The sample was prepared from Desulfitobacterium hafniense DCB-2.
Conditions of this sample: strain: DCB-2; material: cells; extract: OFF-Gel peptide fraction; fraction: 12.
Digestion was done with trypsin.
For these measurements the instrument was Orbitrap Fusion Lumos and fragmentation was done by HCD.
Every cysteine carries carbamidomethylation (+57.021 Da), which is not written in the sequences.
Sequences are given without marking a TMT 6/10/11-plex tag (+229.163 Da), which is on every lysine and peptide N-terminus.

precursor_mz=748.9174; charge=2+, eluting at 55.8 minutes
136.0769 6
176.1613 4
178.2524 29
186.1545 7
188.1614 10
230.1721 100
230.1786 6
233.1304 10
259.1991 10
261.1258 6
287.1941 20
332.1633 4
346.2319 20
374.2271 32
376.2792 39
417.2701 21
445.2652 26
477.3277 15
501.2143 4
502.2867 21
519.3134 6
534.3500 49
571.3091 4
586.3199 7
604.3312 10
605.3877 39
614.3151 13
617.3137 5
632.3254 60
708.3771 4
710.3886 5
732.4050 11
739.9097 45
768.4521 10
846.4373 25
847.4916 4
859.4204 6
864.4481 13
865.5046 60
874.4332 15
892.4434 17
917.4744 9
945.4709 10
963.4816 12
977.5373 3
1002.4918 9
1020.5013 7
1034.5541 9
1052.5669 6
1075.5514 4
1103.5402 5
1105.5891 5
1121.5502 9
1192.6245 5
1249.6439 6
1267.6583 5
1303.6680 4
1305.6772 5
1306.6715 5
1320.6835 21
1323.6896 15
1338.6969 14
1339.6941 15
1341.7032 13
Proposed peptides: unidentified